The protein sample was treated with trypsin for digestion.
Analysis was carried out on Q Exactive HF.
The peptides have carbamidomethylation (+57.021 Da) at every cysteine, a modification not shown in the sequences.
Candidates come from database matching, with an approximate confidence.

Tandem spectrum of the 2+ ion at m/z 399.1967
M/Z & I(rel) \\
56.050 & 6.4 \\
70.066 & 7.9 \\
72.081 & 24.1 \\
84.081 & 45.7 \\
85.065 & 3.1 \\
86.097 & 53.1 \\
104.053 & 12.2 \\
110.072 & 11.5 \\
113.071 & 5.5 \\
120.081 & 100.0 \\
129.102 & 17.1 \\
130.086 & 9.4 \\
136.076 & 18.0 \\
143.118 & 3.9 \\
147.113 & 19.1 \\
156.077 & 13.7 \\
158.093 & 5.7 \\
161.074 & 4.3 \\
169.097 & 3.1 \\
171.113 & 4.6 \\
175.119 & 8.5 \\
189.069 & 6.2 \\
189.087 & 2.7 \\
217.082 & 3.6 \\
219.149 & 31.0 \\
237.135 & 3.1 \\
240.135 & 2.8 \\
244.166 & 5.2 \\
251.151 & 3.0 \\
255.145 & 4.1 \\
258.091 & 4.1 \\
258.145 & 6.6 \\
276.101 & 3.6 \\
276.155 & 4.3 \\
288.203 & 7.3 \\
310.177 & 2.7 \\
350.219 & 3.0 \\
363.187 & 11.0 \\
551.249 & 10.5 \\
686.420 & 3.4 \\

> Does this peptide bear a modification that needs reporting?
No, none to report.

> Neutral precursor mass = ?
Applying (m/z − 1.00728) × 2 yields 796.379 Da.

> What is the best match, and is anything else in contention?
FVGMSEK (very high, 99%)

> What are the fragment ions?
imm V = 72.081, imm K-17 = 84.081, imm M = 104.053, imm F = 120.081, y1-18 = 129.102, y1-17 = 130.086, y1 = 147.113, int GM-28 = 161.074, int GM = 189.069, int SE-28 = 189.087, int SE = 217.082, a2 = 219.149, int GMS-18 = 258.091, y2-18 = 258.145, int GMS = 276.101, y2 = 276.155, y3 = 363.187, y5 = 551.249